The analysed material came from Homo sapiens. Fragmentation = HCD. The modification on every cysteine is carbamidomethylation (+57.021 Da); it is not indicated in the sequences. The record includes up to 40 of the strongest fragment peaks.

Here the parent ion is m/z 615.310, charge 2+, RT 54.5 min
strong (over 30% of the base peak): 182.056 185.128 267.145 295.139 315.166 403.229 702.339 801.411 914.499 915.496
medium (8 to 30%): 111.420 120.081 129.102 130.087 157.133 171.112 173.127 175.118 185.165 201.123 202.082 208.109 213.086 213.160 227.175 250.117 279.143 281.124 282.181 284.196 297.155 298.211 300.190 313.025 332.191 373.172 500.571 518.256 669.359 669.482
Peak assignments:
129.102,y1-H2O
130.087,y1-NH3
201.123,y2-NH3
282.181,IVS-H2O internal
300.190,IVS internal
315.166,y4-NH3
332.191,y4
403.229,y5
518.256,y6
702.339,y8
801.411,y9
914.499,y10
Sequence: [Acetyl]-CIIVSPDAGGAK
Reliability: near certain, 99%
Formula: C52H88N14O18S; Share of listed intensity explained: 43%; Bonds covered: 6 of 11; Measured neutral mass: 1228.605 Da; Stretches of unproven order: C1-I2, S5-P6, G9-K12